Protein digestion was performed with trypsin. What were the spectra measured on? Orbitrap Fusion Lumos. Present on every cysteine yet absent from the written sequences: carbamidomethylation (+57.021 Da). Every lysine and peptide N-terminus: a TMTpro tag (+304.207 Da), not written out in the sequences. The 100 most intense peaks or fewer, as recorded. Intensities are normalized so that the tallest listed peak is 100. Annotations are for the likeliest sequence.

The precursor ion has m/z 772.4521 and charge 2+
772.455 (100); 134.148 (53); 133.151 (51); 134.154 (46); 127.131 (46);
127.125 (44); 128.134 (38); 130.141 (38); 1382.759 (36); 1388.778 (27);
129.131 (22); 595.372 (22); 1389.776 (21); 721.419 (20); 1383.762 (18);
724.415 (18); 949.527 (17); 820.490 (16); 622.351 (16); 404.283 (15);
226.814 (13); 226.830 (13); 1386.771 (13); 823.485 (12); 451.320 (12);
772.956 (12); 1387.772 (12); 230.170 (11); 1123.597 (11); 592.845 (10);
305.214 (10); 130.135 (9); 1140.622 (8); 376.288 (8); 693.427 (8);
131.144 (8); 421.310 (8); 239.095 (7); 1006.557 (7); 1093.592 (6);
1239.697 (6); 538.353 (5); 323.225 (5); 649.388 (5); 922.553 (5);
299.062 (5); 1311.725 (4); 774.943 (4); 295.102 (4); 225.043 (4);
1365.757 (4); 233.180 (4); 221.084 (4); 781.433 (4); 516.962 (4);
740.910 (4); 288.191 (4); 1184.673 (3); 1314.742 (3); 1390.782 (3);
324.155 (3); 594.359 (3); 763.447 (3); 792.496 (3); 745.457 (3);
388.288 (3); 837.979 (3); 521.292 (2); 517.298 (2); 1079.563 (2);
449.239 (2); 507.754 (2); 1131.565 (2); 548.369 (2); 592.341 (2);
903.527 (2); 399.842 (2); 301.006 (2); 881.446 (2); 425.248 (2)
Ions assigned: 451.320 = y1, 538.353 = y2, 595.372 = y3, 724.415 = y4, 823.485 = y5, 922.553 = y6, 1140.622 = y7, 404.283 = b1, 622.351 = b2, 721.419 = b3, 820.490 = b4, 949.527 = b5, 1006.557 = b6, 1093.592 = b7, 1123.597 = y7-NH3, 376.288 = a1, 594.359 = a2, 693.427 = a3, 792.496 = a4, 763.447 = precursor-H2O²⁺, 772.455 = precursor²⁺, 305.214 = whole tag, 127.125 = tag reporter, 127.131 = tag reporter, 128.134 = tag reporter, 129.131 = tag reporter, 130.135 = tag reporter, 130.141 = tag reporter, 131.144 = tag reporter, 133.151 = tag reporter, 134.148 = tag reporter, 134.154 = tag reporter, 772.956 = precursor²⁺+i
Match: VW(diox)VVEGSK
Conf.: fairly confident, 90%
Chemical formula: C58[13C]14H116N12[15N]4O20
Monoisotopic mass: 1542.8903 Da
Intensity explained: 70%
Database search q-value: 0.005
Measured neutral mass: 1542.890 Da
Order taken from the database: none